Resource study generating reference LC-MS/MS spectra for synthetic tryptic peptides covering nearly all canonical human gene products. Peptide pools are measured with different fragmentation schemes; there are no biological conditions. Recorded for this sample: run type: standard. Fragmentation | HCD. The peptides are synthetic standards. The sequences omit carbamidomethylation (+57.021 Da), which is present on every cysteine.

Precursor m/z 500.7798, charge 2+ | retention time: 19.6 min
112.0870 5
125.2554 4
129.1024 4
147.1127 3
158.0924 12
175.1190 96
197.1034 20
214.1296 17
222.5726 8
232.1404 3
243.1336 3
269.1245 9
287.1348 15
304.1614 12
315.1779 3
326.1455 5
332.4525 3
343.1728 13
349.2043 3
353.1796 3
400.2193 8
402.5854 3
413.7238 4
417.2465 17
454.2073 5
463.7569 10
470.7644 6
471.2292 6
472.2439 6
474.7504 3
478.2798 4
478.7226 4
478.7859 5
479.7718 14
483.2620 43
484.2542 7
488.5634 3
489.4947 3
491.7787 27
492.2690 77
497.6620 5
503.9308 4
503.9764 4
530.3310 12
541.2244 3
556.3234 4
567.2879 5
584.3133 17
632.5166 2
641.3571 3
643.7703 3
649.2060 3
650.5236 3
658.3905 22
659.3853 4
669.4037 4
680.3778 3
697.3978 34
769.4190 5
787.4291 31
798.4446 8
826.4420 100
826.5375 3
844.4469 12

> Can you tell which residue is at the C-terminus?
Arginine (R)

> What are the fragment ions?
112.0870: immonium R-NH3, 158.0924: y1-NH3, 175.1190: y1, 197.1034: b2-NH3, 214.1296: b2, 243.1336: internal-LE, 287.1348: y2-NH3, 304.1614: y2, 315.1779: a3, 326.1455: b3-NH3, 343.1728: b3, 349.2043: b6²⁺, 400.2193: y3-NH3, 413.7238: b7²⁺, 417.2465: y3, 454.2073: b4-NH3, 463.7569: y7-NH3²⁺, 471.2292: b4, 491.7787: prec-H2O²⁺, 492.2690: prec-NH3²⁺, 530.3310: y4, 556.3234: a5, 567.2879: b5-NH3, 584.3133: b5, 641.3571: y5-NH3, 658.3905: y5, 669.4037: a6, 680.3778: b6-NH3, 697.3978: b6, 769.4190: y6-H2O, 787.4291: y6, 798.4446: a7, 826.4420: b7

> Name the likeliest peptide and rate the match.
* GREQLLER (99%)

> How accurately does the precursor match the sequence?
With a calculated m/z of 500.7803, the error comes to -1.1 ppm.

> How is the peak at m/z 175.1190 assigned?
Ion: y1. m/z: 175.1190. Corresponds to the last residue (R), charge 1+.

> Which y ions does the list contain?
y1, y2, y3, y4, y5 and y6.